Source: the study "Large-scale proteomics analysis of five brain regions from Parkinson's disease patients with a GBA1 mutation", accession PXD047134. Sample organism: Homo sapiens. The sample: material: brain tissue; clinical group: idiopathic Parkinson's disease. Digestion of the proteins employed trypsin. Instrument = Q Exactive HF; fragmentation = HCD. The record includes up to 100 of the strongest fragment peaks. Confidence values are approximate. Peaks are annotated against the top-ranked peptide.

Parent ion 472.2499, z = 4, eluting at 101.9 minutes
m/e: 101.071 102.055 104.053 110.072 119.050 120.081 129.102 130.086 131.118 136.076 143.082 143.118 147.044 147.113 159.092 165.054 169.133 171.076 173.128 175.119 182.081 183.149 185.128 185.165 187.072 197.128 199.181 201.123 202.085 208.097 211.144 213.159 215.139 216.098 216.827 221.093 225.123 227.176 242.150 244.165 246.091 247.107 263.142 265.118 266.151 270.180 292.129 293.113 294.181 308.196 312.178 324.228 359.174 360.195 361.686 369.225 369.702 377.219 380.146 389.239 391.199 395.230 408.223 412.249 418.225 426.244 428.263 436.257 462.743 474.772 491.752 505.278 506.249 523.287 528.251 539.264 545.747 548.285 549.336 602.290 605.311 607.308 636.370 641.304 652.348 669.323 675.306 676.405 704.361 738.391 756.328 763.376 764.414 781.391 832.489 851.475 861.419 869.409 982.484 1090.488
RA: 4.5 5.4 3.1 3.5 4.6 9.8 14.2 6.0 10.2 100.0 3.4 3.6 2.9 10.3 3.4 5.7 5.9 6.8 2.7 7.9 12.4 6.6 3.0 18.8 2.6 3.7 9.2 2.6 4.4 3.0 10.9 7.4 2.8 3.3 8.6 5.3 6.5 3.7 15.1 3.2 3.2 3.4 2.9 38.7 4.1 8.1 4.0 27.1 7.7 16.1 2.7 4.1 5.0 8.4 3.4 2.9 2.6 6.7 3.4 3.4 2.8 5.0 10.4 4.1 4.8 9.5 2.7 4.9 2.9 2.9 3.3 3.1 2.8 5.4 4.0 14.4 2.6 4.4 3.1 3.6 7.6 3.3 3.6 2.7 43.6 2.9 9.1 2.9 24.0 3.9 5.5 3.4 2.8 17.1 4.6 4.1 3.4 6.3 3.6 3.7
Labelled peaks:
* 147.113 = y1
* 389.239 = y3
* 605.311 = y5
* 738.391 = b6
* 369.702 = b6(2+)
* 851.475 = b7
* 426.244 = b7(2+)
* 474.772 = b8(2+)
* 129.102 = y1-H2O
* 130.086 = y1-NH3
* 607.308 = b5-H2O
* 102.055 = immonium E
* 104.053 = immonium M
* 110.072 = immonium H
Match: LKDHMLIPVSM[Oxidation]SELEK
Probability correct: 0.90
Not ruled out: none
Calculated mass: 1884.9689 Da
Error: +0.8 ppm
Backbone bonds with an ion: 6 of 15
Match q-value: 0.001
From protein: N(G),N(G)-dimethylarginine dimethylaminohydrolase 1 (DDAH1, O94760)
Further peaks fit a co-eluting peptide: YEIMNFK, 2+, precursor 472.73. Ions: b2 293.113, y2 294.181, y3 408.223, y4 539.264, y5 652.348, y6 781.391